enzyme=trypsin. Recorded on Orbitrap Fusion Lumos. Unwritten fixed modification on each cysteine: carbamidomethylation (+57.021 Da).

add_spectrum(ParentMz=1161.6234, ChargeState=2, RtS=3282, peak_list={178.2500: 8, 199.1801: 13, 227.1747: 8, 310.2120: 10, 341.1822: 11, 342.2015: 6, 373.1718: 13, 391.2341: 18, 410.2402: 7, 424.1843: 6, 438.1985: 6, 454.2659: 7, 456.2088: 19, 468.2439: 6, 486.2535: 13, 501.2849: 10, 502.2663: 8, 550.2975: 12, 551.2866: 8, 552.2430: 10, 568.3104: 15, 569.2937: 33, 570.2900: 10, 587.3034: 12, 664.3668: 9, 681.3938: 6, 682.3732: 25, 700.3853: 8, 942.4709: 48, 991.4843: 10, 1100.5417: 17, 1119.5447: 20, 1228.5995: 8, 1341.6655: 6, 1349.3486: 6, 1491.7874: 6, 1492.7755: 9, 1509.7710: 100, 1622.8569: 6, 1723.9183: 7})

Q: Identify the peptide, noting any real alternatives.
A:
1. IIN(deam)SGLTIPALQGTPYYQPFK: high

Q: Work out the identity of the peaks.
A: y3 at 391.2341 | y7 at 942.4709 | y9 at 1100.5417 | y10 at 1228.5995 | y13 at 1509.7710 | y14 at 1622.8569 | y15 at 1723.9183 | b2 at 227.1747 | b3 at 342.2015 | b5 at 486.2535 | b7 at 700.3853 | y4-H2O at 501.2849 | y4-NH3 at 502.2663 | b5-H2O at 468.2439 | b7-H2O at 682.3732 | a2 at 199.1801 | int(IN(deam)SG) at 373.1718 | int(PALQ) at 410.2402 | int(PYY) at 424.1843 | int(PYYQ) at 552.2430 | int(PALQGT) at 568.3104

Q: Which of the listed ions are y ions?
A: y3, y7, y9, y10, y13, y14 and y15.

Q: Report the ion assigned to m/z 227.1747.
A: What appears at m/z 227.1747 is b2, namely the first 2 residues (II), charge 1+.

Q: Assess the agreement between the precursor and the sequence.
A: Calculation gives m/z 1161.6226, hence an error of +0.7 ppm.